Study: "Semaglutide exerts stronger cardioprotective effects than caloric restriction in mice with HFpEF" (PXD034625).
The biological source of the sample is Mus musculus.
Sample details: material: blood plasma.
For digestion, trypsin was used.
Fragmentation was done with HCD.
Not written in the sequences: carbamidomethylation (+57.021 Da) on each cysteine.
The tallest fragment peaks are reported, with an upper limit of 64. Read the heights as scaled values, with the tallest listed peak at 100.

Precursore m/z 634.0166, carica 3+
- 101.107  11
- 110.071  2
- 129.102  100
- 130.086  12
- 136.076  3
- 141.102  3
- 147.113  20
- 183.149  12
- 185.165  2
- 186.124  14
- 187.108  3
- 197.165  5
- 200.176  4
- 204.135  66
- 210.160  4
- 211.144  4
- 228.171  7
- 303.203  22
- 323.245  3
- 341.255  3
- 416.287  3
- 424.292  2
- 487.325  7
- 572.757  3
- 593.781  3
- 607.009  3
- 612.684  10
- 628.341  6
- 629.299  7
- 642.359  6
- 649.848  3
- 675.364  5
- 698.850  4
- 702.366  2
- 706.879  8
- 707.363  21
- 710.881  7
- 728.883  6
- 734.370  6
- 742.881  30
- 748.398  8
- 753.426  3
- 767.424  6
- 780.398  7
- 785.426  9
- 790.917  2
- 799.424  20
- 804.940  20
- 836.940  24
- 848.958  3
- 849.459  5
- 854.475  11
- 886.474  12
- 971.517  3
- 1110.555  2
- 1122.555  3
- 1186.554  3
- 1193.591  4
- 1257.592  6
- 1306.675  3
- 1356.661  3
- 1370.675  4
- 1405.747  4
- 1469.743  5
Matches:
1. KVLM[Oxidation]EGVRPSNADALVGK (prob. 99%)
Modified residues: oxidation on M4 | Calculated monoisotopic mass: 1899.0248 Da | Share of listed intensity explained: 81% | From protein: Complement C3 (C3, P01027) | Residues the ladder does not order: G6-R8, P9-A12
Peak labels:
ion	m/z
y1	147.113
y2	204.135
y3	303.203
y4	416.287
y5	487.325
y10	971.517
y13^2	642.359
y14^2	706.879
y15^2	780.398
y16^2	836.940
y17^2	886.474
b2	228.171
b3	341.255
b12^2	649.848
b13^2	707.363
b14^2	742.881
b15^2	799.424
b16^2	848.958
y1-H2O	129.102
y1-NH3	130.086
y2-H2O	186.124
y2-NH3	187.108
y15-CH4SO^2	748.398
y16-CH4SO^2	804.940
y17-CH4SO^2	854.475
b2-H2O	210.160
b2-NH3	211.144
b3-H2O	323.245
b4-CH4SO	424.292
b13-NH3^2	698.850
b14-NH3^2	734.370
b15-NH3^2	790.917
a1	101.107
a2	200.176
precursor-CH4SO^3	612.684
precursor-NH3^3	628.341
b16^2+i	849.459